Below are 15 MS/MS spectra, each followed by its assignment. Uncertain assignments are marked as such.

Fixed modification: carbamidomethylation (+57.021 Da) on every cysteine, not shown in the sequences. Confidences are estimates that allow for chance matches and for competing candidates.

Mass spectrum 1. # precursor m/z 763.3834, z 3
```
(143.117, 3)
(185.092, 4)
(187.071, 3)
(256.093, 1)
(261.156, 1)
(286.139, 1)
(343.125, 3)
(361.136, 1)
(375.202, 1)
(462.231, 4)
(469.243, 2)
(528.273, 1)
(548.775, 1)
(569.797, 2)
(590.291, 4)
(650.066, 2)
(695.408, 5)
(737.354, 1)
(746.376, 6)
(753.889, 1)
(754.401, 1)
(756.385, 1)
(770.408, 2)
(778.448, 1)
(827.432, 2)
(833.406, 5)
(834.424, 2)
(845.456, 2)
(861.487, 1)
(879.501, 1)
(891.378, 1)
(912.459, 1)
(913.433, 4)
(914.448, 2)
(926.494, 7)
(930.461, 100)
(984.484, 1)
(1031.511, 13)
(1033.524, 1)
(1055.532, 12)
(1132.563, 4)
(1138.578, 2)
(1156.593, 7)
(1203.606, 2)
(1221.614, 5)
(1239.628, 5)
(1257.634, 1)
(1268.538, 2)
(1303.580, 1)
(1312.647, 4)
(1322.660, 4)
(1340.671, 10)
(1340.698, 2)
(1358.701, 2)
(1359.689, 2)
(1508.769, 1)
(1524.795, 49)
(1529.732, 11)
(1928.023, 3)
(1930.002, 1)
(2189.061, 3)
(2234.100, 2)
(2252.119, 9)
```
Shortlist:
#1 ADSSPVKAGVETTTPSK[Acetyl]QSNNK, 0.25
#2 ADSSPVK[Acetyl]AGVETTTPSKQSNNK, 0.05
#3 something else, 0.70
Positional isomers that this scan does not fully resolve.
Neutral mass: 2287.128 Da
Labelled peaks (best match):
143.117  K(ac) immonium
187.071  b(2)
256.093  b(3)-H2O
261.156  y(2)
343.125  b(4)-H2O
361.136  b(4)
375.202  y(3)
462.231  y(4)
590.291  y(5)
756.385  b(8)
1928.023  y(18)

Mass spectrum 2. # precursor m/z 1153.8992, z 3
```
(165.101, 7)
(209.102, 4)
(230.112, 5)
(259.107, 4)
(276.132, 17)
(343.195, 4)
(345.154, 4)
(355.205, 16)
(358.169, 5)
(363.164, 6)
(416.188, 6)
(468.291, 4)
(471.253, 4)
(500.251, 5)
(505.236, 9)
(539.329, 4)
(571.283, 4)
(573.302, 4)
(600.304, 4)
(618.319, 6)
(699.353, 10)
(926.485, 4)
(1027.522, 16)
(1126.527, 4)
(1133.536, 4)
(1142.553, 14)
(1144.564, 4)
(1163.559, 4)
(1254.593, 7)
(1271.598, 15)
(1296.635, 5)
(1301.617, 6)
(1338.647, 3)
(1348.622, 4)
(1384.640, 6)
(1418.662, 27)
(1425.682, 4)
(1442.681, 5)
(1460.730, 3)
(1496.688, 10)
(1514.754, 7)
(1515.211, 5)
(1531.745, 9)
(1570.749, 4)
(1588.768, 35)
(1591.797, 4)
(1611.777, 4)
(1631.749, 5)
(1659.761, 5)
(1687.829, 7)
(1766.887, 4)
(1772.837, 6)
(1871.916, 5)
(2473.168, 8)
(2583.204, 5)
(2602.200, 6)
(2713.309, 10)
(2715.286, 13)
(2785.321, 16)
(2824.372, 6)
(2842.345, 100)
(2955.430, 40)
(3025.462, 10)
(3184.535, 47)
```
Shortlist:
#1 FQSAAIGALQEASEAYLVGLFEDTNLCAIHAK and a sodium ion in place of a proton (+21.982 Da), position not fixed by the fragments, 0.90
From protein: Histone H3.3 (H3-3A, P84243); Neutral mass: 3458.676 Da
Labelled peaks:
209.102  int(HA)
230.112  int(SAA)
259.107  b(2)-NH3
276.132  b(2)
343.195  int(SAAI)
345.154  b(3)-H2O
355.205  y(3)
358.169  int(QSAA)
363.164  b(3)
416.188  b(4)-H2O
468.291  y(4)
505.236  b(5)
539.329  y(5)
600.304  b(6)-H2O
618.319  b(6)
699.353  y(6)
926.485  y(8)
1027.522  y(9)
1142.553  y(10)
1163.559  y(21)-H2O 2+
1271.598  y(11)
1384.640  y(25)-NH3 2+
1418.662  y(12)
1496.688  b(15)
1531.745  y(13)
1570.749  y(14)-H2O
1588.768  y(14)
1631.749  a(16)
1659.761  b(16)
1687.829  y(15)
1772.837  b(17)
1871.916  b(18)
2473.168  y(22)
2583.204  y(23)-H2O
2785.321  y(25)
2824.372  y(26)-H2O
2842.345  y(26)
2955.430  y(27)
3184.535  y(30)

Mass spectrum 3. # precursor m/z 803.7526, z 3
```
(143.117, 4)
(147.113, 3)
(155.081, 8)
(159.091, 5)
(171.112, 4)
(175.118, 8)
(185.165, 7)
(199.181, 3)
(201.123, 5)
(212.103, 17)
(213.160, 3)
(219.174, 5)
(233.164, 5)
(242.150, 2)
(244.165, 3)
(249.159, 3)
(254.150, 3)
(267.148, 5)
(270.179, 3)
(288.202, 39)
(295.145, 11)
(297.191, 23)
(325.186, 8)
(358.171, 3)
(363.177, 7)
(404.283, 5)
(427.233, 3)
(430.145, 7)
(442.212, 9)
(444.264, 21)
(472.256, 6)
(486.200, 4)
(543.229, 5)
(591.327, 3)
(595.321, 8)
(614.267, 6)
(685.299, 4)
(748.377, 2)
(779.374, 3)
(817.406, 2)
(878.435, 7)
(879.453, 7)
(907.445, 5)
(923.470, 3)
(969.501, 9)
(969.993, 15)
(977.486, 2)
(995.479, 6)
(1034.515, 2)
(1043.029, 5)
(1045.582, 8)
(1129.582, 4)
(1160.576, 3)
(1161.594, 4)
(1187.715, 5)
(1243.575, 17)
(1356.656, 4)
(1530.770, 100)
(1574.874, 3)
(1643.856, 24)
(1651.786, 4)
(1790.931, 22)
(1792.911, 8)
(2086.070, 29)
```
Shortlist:
#1 GPGLFFFLPCLDTYHK[Methyl]VDLR, 0.70
#2 GPGLFFFLPCLDTYHKVD[Methyl]LR, 0.10
#3 something else, 0.20
Positional isomers that this scan does not fully resolve.
From protein: Podocin (NPHS2, Q9NP85); Neutral mass: 2408.236 Da
Labelled peaks (best match):
143.117  int(GL-CO)
155.081  b(2)
171.112  int(GL)
175.118  y(1)
212.103  b(3)
267.148  int(FF-CO)
288.202  y(2)
295.145  int(FF)
297.191  a(4)
325.186  b(4)
442.212  int(FFF)
472.256  b(5)
486.200  int(PCLD)
748.377  b(7)-H2O
969.501  y(15) 2+
1034.515  y(16)-NH3 2+
1043.029  y(16) 2+
1045.582  y(8)
1530.770  y(12)
1643.856  y(13)
1790.931  y(14)

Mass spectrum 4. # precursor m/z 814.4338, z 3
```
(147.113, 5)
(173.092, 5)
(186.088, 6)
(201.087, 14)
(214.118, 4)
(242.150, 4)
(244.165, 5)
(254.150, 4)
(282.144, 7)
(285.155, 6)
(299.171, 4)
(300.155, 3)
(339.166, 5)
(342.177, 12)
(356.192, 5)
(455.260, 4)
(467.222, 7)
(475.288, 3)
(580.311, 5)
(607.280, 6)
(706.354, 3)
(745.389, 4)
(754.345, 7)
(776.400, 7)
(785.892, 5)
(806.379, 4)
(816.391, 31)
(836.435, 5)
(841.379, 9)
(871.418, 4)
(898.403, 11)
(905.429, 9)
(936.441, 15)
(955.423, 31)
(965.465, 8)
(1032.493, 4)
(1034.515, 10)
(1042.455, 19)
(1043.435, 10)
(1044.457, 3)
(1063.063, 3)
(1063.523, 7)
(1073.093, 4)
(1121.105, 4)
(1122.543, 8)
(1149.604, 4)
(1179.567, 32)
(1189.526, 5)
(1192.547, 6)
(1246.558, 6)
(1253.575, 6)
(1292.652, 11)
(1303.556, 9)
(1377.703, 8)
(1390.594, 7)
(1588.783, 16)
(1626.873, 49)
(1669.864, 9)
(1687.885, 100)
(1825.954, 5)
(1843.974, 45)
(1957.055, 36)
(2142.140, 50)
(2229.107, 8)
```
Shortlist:
#1 EAVGQLKPTGK[Acetyl]EDTQTLQSLQK, 0.15
#2 EAVGQLKPTGKEDTQTLQSLQK[Acetyl], 0.15
#3 something else, 0.70
Positional isomers that this scan does not fully resolve.
Neutral mass: 2440.280 Da
Labelled peaks (best match):
147.113  y(1)
173.092  a(2)
201.087  b(2)
282.144  b(3)-H2O
285.155  int(VGQ)
299.171  int(GQL)
300.155  b(3)
339.166  b(4)-H2O
356.192  int(AVGQ)
467.222  b(5)-H2O
475.288  y(4)
580.311  b(6)-H2O
1063.063  y(19)-NH3 2+
1121.105  y(20) 2+
1377.703  b(13)-H2O
1825.954  y(16)-H2O
1843.974  y(16)
1957.055  y(17)
2142.140  y(19)

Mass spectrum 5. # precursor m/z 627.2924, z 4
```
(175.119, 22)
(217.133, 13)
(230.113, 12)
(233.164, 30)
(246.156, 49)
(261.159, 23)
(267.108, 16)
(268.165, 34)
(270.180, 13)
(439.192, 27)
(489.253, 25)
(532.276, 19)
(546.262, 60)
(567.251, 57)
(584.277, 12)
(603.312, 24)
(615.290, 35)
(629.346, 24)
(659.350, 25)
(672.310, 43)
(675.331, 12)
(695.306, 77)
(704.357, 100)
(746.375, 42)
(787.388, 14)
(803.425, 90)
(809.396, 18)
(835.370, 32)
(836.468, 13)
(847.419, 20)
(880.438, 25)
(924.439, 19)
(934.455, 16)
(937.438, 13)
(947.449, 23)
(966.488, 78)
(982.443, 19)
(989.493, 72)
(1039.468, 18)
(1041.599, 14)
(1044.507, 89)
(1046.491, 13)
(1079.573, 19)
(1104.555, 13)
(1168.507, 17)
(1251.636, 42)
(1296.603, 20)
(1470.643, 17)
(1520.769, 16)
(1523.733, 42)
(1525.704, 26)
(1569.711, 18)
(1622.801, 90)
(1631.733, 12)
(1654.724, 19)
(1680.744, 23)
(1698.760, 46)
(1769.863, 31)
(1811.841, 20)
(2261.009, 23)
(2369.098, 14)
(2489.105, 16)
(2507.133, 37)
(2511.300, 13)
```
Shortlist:
#1 HETAQQLEVLEQQSTSLGQDAR, carrying a calcium ion in place of two protons (+37.947 Da) at an undetermined site, 0.90
From protein: Laminin subunit alpha-5 (LAMA5, O15230); Neutral mass: 2505.140 Da
Labelled peaks:
175.119  y(1)
246.156  y(2)
267.108  b(2)
439.192  b(4)
546.262  y(5)
567.251  b(5)
659.350  y(6)
695.306  b(6)
746.375  y(7)
847.419  y(8)
934.455  y(9)
937.438  b(8)
1044.507  y(10)-H2O
1470.643  y(13)
1569.711  y(14)
1680.744  y(15)-H2O
1698.760  y(15)
1811.841  y(16)
2261.009  b(20)
2369.098  y(21)

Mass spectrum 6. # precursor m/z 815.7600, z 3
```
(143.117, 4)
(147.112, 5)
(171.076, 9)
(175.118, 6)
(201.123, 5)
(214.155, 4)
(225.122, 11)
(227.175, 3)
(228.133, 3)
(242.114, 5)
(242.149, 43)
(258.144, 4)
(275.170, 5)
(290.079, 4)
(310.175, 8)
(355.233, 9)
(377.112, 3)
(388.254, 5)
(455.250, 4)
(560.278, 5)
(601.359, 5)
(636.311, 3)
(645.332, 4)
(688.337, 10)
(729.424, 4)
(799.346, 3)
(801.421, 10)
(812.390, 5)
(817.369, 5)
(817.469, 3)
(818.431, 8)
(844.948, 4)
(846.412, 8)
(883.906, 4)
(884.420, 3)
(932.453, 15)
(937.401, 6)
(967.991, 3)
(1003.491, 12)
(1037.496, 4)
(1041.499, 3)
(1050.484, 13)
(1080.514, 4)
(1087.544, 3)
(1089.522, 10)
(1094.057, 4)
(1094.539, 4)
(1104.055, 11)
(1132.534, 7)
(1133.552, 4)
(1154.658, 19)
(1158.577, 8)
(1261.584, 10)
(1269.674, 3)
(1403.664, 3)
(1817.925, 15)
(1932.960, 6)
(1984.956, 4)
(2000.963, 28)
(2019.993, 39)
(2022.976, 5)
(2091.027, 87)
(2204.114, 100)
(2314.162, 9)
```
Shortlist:
#1 LQIASDENYKDPTNLQGK[Acetyl]LQK, 0.20
#2 LQIASDENYK[Acetyl]DPTNLQGKLQK, 0.15
#3 something else, 0.65
Positional isomers that this scan does not fully resolve.
Neutral mass: 2444.258 Da
Labelled peaks (best match):
143.117  K(ac) immonium
147.112  y(1)
214.155  a(2)
225.122  b(2)-NH3
228.133  int(NL)
242.149  b(2)
258.144  y(2)-NH3
275.170  y(2)
355.233  b(3)
388.254  y(3)
844.948  y(14) 2+
1037.496  y(18)-NH3 2+
1817.925  y(15)
1932.960  y(16)
2019.993  y(17)
2091.027  y(18)
2204.114  y(19)
2314.162  y(20)-H2O

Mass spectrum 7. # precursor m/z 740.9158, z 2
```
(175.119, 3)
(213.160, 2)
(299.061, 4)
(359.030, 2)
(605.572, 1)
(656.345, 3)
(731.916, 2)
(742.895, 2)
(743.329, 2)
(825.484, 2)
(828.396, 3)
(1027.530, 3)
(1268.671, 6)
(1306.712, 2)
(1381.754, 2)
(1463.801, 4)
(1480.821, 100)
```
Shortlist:
#1 VLLQGK[Methyl]GDSEHKR, 0.85
#2 something else, 0.15
Mods: methylation on K6; From protein: Myosin-9 (MYH9, P35579); Neutral mass: 1479.817 Da
Labelled peaks:
175.119  y(1)
213.160  b(2)
656.345  y(5)
731.916  parent-H2O 2+
825.484  b(8)
828.396  y(7)
1027.530  y(9)
1268.671  y(11)
1306.712  b(12)
1381.754  y(12)
1480.821  parent

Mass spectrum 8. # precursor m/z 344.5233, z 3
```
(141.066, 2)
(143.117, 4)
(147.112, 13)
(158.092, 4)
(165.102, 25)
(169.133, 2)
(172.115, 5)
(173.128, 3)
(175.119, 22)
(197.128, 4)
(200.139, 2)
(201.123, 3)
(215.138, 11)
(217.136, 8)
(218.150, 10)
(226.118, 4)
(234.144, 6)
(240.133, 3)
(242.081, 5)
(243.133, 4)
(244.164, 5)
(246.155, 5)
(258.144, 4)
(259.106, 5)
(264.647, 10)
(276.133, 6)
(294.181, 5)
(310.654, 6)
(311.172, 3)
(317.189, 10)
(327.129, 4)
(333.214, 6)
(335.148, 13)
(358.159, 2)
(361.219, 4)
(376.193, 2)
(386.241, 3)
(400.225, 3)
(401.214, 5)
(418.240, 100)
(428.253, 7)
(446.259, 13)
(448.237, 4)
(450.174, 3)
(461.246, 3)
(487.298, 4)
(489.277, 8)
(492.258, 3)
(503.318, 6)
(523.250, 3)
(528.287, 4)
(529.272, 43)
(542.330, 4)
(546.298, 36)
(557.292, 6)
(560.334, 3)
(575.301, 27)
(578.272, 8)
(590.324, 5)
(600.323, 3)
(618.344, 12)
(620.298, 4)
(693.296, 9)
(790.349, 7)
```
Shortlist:
#1 ITWTQAPGR isolated at M+2, 0.98
Mods: none; From protein: Collagen alpha-1(XII) chain (COL12A1, Q99715); Neutral mass: 1030.548 Da (M+2 peak)
Labelled peaks:
158.092  y(1)-NH3
165.102  y(3) 2+
175.119  y(1)
197.128  b(2)-H2O
215.138  b(2)
264.647  y(5) 2+
400.225  y(4)
401.214  b(3)
528.287  y(5)

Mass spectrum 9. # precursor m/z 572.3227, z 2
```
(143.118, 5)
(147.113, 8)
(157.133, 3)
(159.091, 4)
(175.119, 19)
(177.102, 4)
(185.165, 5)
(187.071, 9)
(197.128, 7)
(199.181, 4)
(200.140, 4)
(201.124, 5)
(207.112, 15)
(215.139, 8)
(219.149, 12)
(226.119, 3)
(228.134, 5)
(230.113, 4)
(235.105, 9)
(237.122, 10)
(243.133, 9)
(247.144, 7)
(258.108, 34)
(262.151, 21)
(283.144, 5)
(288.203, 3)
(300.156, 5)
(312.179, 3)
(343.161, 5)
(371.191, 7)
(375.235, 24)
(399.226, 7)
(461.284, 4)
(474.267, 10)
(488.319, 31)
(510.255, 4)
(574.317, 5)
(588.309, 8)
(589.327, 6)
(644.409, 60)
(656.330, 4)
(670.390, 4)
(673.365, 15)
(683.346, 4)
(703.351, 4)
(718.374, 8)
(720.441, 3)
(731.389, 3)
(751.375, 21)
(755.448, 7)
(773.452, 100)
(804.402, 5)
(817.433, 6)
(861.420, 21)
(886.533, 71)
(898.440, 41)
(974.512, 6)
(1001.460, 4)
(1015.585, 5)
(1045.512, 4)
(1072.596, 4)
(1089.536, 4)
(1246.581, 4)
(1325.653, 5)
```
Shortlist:
#1 AGELEK[Formyl]IISR, 0.90
Mods: formylation on K6; From protein: Collagen alpha-3(IV) chain (COL4A3, Q01955); Neutral mass: 1142.631 Da
Labelled peaks:
175.119  y(1)
187.071  int(GE)
201.124  int(IS)
215.139  int(EL-CO)
230.113  a(3)
243.133  int(EL)
258.108  b(3)
262.151  y(2)
300.156  int(GEL)
371.191  b(4)
375.235  y(3)
399.226  int(LEK[Formyl])
488.319  y(4)
644.409  y(5)
656.330  b(6)
755.448  y(6)-H2O
773.452  y(6)
886.533  y(7)
1015.585  y(8)
1072.596  y(9)

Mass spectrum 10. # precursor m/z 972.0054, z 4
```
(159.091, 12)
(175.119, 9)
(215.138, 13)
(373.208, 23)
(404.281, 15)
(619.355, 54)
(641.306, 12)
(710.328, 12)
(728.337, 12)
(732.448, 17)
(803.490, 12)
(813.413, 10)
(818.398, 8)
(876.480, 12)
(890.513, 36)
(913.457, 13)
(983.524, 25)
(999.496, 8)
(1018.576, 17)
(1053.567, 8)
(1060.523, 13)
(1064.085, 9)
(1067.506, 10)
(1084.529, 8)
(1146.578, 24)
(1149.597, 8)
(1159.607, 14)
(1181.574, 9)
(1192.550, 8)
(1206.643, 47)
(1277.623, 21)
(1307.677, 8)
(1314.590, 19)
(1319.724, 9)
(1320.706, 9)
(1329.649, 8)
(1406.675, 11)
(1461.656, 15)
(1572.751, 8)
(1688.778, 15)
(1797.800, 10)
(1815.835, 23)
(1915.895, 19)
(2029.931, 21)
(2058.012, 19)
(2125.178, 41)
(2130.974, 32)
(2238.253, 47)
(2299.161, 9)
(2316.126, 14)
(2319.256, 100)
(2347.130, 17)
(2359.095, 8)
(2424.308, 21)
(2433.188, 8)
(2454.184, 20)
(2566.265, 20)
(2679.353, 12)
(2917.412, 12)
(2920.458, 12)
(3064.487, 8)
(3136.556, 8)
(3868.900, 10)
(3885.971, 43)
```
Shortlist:
#1 EGFGHLSPTGTTEFWLGNEK[Methyl]IHLISTQSAIPYALR, 0.30
#2 EGFGHLSPTGTTEFWLGNE[Methyl]KIHLISTQSAIPYALR, 0.05
#3 something else, 0.65
Positional isomers that this scan does not fully resolve.
Neutral mass: 3883.992 Da
Labelled peaks (best match):
159.091  W immonium
175.119  y(1)
619.355  y(5)
641.306  b(6)
710.328  b(7)-H2O
728.337  b(7)
732.448  y(6)
818.398  b(22) 3+
890.513  y(8)
1018.576  y(9)
1206.643  y(11)
1314.590  b(13)
1319.724  y(12)
1461.656  b(14)
2125.178  y(19)
2238.253  y(20)
2316.126  b(21)
2424.308  y(21)
2566.265  b(23)
2679.353  b(24)
3064.487  b(28)-H2O
3136.556  b(29)-NH3

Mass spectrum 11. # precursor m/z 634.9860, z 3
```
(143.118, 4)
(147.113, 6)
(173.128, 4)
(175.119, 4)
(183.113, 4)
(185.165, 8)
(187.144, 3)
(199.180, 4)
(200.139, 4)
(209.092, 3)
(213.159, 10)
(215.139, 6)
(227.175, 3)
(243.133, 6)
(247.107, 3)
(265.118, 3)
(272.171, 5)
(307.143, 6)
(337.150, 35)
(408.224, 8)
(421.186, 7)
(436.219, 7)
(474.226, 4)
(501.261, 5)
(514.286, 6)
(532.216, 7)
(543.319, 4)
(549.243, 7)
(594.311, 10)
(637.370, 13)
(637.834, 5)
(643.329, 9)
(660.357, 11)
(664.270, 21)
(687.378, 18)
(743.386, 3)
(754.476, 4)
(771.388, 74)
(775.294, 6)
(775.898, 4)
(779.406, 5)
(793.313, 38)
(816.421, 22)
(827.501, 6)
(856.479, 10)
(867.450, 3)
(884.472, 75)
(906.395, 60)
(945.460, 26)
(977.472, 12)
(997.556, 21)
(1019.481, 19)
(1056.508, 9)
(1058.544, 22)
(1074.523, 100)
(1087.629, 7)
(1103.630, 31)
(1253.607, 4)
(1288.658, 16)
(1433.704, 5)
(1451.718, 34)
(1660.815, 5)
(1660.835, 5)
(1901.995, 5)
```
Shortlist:
#1 K[Methyl]LEEEQIILEDQNCK, 0.85
#2 something else, 0.15
Mods: methylation on K1; From protein: Myosin-9 (MYH9, P35579); Neutral mass: 1901.936 Da
Labelled peaks:
147.113  y(1)
199.180  int(II-CO)
215.139  int(LE-CO)
227.175  int(II)
243.133  int(LE)
307.143  y(2)
421.186  y(3)
514.286  b(4)
532.216  y(4)-NH3
549.243  y(4)
643.329  b(5)
664.270  y(5)
771.388  b(6)
793.313  y(6)
856.479  a(7)
867.450  b(7)-NH3
884.472  b(7)
906.395  y(7)
997.556  b(8)
1019.481  y(8)

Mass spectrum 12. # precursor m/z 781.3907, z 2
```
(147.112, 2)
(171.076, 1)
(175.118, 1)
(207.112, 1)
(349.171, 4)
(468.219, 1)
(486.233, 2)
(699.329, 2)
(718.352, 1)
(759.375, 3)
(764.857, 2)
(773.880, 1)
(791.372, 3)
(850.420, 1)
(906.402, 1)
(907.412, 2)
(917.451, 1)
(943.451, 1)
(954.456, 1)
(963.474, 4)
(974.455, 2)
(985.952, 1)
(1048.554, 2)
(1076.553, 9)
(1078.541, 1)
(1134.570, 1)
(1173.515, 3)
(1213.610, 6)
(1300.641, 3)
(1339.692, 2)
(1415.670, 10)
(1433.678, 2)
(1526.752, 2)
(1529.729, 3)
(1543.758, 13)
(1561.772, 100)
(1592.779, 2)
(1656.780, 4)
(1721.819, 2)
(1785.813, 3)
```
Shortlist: not identified
Neutral mass: 1560.767 Da

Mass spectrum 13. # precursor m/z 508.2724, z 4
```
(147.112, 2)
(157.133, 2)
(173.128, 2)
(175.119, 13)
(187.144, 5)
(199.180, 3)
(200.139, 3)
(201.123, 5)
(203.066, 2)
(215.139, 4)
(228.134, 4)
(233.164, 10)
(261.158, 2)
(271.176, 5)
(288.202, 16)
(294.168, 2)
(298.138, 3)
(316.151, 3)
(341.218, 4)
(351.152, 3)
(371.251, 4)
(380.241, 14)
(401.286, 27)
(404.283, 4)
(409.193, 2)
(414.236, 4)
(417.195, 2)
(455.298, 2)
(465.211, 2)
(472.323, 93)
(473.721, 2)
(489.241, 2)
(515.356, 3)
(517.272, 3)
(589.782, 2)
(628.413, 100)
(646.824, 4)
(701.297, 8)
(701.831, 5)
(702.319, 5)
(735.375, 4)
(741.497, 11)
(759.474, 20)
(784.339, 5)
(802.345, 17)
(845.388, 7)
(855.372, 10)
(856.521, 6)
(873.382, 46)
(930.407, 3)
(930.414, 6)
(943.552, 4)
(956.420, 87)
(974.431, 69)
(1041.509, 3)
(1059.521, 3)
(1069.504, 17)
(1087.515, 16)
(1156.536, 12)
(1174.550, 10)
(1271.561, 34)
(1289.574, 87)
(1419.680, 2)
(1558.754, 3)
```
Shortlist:
#1 HRDYETATLSDIK[Formyl]ALIR, 0.90
Mods: formylation on K13; From protein: Alpha-actinin-4 (ACTN4, O43707); Neutral mass: 2029.060 Da
Labelled peaks:
173.128  int(LS-CO)
175.119  y(1)
187.144  int(TL-CO)
200.139  int(K[Formyl]A-CO)
201.123  int(LS)
203.066  int(SD)
215.139  int(TL)
228.134  int(K[Formyl]A)
271.176  y(2)-NH3
288.202  y(2)
294.168  b(2)
298.138  int(LSD-H2O)
316.151  int(LSD)
341.218  int(IK[Formyl]A)
351.152  b(5) 2+
371.251  y(6) 2+
401.286  y(3)
409.193  b(3)
417.195  int(TLSD)
455.298  y(4)-NH3
472.323  y(4)
628.413  y(5)
701.297  b(5)
701.831  b(12) 2+
741.497  y(6)
784.339  b(6)-H2O
802.345  b(6)
845.388  a(7)
855.372  b(7)-H2O
856.521  y(7)
873.382  b(7)
943.552  y(8)
956.420  b(8)-H2O
974.431  b(8)
1059.521  a(9)
1069.504  b(9)-H2O
1087.515  b(9)
1156.536  b(10)-H2O
1174.550  b(10)
1271.561  b(11)-H2O
1289.574  b(11)
1558.754  b(13)

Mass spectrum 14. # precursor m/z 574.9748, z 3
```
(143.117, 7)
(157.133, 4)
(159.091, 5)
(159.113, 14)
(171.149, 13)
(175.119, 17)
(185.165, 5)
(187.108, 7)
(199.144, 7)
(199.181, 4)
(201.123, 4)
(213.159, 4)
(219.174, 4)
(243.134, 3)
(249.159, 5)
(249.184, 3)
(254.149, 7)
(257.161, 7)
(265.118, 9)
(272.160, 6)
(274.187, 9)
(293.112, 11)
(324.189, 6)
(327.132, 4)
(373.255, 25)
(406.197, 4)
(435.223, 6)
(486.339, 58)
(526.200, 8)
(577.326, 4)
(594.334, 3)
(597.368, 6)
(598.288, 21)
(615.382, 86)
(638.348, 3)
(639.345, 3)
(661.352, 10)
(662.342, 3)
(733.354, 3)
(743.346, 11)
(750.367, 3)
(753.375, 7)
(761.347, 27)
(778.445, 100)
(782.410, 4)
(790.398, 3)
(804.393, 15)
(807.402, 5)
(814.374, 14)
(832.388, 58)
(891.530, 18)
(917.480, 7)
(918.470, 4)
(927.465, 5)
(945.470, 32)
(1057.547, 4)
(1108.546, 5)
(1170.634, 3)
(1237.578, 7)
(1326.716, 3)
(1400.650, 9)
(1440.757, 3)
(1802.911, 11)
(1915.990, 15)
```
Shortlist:
#1 EK[Methyl]YYYALYELVVR, 0.75
#2 E[Methyl]KYYYALYELVVR, 0.15
Positional isomers that this scan does not fully resolve.
From protein: Laminin subunit beta-2 (LAMB2, P55268); Neutral mass: 1721.903 Da
Labelled peaks (best match):
171.149  int(VV-CO)
175.119  y(1)
185.165  int(LV-CO)
199.144  int(VV)
213.159  int(LV)
243.134  int(EL)
254.149  b(2)-H2O
257.161  y(2)-NH3
265.118  int(YE-CO)
272.160  b(2)
274.187  y(2)
293.112  int(YE)
327.132  int(YY)
373.255  y(3)
406.197  int(LYE)
435.223  b(3)
486.339  y(4)
597.368  y(5)-H2O
598.288  b(4)
615.382  y(5)
733.354  a(5)
743.346  b(5)-H2O
761.347  b(5)
778.445  y(6)
804.393  a(6)
814.374  b(6)-H2O
832.388  b(6)
891.530  y(7)
917.480  a(7)
927.465  b(7)-H2O
945.470  b(7)
1237.578  b(9)

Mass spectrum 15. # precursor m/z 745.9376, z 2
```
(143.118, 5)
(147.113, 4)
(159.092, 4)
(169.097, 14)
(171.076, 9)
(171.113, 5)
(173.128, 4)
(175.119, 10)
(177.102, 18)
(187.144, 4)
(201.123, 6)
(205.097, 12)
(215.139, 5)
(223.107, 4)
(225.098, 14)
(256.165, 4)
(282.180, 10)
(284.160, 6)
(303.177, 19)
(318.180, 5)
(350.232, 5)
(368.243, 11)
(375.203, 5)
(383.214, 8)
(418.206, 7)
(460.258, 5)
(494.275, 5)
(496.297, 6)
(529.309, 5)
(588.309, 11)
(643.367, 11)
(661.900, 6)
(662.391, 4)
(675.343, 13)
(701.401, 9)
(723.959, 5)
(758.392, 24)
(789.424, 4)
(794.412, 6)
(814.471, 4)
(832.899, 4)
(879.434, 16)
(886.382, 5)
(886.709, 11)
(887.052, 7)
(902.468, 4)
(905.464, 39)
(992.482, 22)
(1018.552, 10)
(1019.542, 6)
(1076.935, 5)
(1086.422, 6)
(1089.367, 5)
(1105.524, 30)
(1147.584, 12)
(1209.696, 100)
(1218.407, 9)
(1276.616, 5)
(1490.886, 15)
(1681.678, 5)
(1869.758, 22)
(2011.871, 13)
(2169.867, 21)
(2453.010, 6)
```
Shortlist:
#1 PALPGAGLLSAPLSAR, 0.45
#2 something else, 0.55
Neutral mass: 1489.861 Da
Labelled peaks:
169.097  b(2)
175.119  y(1)
282.180  b(3)
661.900  y(14) 2+
701.401  y(7)
814.471  y(8)
1209.696  y(13)

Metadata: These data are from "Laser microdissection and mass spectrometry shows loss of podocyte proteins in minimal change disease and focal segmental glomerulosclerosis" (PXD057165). The sample comes from Homo sapiens. Proteins were subjected to digestion with trypsin. Analysis was carried out on Q Exactive.